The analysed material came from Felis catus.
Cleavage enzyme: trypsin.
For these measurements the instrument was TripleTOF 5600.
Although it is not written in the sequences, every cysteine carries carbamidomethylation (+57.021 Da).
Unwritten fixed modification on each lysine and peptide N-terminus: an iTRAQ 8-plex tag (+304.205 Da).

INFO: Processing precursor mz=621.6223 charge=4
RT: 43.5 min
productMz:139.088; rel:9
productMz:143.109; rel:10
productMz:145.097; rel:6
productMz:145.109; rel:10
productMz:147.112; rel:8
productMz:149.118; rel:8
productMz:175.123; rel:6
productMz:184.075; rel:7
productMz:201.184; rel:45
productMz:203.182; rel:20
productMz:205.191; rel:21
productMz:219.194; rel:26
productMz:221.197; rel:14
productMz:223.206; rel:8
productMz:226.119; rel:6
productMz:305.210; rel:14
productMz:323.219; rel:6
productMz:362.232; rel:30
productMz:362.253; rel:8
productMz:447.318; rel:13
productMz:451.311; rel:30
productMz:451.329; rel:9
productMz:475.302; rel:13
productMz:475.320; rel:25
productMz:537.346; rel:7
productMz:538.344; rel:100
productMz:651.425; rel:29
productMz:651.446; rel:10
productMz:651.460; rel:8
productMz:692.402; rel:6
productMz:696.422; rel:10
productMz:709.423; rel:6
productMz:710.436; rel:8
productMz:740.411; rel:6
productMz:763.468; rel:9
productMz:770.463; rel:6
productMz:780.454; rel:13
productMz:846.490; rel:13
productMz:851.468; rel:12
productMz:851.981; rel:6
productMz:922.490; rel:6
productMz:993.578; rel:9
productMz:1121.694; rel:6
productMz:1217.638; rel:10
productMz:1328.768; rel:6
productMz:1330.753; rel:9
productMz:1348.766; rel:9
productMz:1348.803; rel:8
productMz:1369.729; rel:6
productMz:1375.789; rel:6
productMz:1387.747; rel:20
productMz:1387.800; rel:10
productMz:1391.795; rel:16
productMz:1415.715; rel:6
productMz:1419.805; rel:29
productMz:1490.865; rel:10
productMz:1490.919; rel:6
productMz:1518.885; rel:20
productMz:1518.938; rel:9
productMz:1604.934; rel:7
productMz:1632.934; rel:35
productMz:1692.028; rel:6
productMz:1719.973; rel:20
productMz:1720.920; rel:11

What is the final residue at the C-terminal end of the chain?
The residue is lysine (K).

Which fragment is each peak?
y1: 451.311
y2: 538.344
y3: 651.425
b1: 362.232
b2: 475.320
b4: 709.423
b5: 780.454
b10: 1348.803
b11: 1419.805
b12: 1518.885
b13: 1632.934
b14: 1719.973
b10-H2O: 1330.753
b14-H2O^2: 851.468
b14-NH3^2: 851.981
a2: 447.318
a13: 1604.934
intact tag: 305.210

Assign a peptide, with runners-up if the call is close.
GLFSAITRPTAVNSLISK - 99%